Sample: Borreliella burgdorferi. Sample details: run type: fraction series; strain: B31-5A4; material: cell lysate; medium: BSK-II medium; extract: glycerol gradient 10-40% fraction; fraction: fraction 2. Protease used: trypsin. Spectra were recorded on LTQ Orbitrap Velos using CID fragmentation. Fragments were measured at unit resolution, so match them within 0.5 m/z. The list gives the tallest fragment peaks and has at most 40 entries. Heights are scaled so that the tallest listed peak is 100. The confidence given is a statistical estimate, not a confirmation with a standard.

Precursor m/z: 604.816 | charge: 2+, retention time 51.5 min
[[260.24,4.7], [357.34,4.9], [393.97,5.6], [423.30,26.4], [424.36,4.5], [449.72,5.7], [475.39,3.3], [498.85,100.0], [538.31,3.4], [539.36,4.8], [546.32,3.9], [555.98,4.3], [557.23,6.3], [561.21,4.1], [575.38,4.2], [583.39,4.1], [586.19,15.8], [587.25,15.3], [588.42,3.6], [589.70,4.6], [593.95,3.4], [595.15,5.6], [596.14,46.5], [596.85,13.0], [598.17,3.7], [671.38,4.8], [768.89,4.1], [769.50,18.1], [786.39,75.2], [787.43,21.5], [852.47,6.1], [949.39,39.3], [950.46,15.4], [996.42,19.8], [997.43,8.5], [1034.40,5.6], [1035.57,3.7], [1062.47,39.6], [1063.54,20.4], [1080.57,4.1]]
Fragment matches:
- 260.24: y2
- 423.30: y3
- 538.31: y4
- 852.47: y7
- 357.34: b3
- 557.23: b5
- 671.38: b6
- 786.39: b7
- 949.39: b8
- 1062.47: b9
- 539.36: b5-H2O
- 769.50: b7-NH3
- 596.14: precursor-H2O++
- 424.36: y3 isotope
- 787.43: b7 isotope
- 950.46: b8 isotope
- 1063.54: b9 isotope
Sequence: RAESLNDYLK, 0.99
PTMs: none
Elemental formula: C52H85N15O18
Calculated mass: 1207.6197 Da
Backbone bonds with an ion: 6 of 9
Source protein: Single-stranded DNA-binding protein (ssb, O51141)